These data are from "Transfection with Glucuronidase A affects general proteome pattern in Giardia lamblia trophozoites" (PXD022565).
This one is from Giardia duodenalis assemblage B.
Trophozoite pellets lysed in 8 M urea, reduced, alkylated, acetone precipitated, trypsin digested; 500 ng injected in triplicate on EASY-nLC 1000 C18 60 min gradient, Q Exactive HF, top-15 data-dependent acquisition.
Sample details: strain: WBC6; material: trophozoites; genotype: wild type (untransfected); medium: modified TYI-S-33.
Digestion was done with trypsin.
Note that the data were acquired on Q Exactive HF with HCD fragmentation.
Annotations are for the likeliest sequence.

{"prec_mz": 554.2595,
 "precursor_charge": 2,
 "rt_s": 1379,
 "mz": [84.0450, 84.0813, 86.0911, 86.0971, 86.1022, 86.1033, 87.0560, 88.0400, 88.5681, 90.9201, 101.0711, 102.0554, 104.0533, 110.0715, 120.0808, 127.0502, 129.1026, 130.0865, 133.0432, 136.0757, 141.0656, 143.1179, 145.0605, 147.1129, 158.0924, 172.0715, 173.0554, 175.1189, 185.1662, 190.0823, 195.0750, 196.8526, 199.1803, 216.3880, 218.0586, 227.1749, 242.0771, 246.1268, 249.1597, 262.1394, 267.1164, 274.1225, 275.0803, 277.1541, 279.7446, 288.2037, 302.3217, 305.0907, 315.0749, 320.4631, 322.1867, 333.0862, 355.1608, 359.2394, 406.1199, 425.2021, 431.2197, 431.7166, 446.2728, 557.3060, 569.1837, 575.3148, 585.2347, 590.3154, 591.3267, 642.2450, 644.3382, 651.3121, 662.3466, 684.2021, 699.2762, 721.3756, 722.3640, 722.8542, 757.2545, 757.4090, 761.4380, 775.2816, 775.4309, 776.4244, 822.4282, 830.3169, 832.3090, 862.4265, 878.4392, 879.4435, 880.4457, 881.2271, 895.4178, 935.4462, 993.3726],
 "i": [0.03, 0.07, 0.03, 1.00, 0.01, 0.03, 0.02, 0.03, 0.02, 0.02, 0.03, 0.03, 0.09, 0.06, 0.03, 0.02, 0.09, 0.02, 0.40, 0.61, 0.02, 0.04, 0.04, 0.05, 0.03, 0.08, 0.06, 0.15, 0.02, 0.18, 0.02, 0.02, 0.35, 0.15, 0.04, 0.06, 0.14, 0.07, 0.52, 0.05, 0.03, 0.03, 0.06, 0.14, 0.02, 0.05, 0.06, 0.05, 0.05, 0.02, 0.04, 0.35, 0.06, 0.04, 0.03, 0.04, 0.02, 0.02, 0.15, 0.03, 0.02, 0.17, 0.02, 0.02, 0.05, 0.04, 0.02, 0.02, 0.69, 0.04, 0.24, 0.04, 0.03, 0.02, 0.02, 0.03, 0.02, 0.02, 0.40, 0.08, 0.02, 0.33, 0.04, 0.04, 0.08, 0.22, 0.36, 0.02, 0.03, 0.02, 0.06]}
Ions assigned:
  86.0971 Imm-L/I
  662.3466 y6
  133.0432 Imm-C(cam)
  775.4309 y7
  333.0862 b3
  575.3148 y5
  175.1189 y1
  446.2728 y4
  173.0554 b2
  305.0907 a3
  288.2037 y2
  315.0749 b3-H2O
  145.0605 a2
  359.2394 y3
  84.0450 Imm-E-H2O
  88.0400 a1
  102.0554 Imm-E
  158.0924 y1-NH3
  557.3060 y5-H2O
  644.3382 y6-H2O
Proposed peptide: DGC(+57.02)LSESALR, probability 0.99
Calculated mass: 1106.5026 Da | Measured neutral mass: 1106.504 Da
Likely co-fragmented peptide: LYMGGC(+57.02)YDK, charge 2, m/z 553.74; its peaks: y1 147.1129, y2 262.1394, b2 277.1541, y3 425.2021, y4 585.2347, y6 699.2762, y7 830.3169